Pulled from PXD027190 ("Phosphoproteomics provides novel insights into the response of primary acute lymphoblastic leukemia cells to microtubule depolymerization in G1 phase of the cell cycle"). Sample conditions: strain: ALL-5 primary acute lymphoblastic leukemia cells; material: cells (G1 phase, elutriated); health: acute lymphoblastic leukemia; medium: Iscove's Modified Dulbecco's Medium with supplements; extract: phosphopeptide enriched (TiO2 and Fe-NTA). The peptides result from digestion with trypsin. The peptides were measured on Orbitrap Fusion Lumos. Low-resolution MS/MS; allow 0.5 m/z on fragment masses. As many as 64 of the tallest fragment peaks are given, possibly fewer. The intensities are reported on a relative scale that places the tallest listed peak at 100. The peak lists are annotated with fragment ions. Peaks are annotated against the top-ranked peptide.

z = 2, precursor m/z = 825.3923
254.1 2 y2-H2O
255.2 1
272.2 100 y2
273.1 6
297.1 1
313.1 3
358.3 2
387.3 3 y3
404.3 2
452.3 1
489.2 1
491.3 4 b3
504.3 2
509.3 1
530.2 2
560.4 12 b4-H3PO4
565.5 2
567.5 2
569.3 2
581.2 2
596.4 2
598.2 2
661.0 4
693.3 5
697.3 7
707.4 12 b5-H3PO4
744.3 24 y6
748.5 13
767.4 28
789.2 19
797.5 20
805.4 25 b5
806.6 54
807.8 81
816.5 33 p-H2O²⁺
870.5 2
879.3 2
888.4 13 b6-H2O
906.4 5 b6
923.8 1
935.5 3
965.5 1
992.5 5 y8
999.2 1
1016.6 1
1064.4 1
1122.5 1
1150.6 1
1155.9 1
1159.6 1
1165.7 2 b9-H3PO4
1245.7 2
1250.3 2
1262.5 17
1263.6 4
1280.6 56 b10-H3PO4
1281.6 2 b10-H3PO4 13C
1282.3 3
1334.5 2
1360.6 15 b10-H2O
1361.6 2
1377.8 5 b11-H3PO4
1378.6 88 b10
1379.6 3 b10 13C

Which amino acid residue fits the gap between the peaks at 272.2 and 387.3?
Observed difference: 115.1. Matching residue: aspartate (D). Residue mass: 115.0.

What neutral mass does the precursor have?
1648.770 Da [(m/z − 1.00728) × 2].

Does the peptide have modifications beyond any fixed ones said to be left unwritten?
Yes, it is modified: a TMT 6/10/11-plex tag on the N-terminus and phosphorylation on S4.

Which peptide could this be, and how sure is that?
[TMT6plex]-SSSS[Phospho]FTPFIDPR
Posterior probability: 0.98
Could also be: nothing close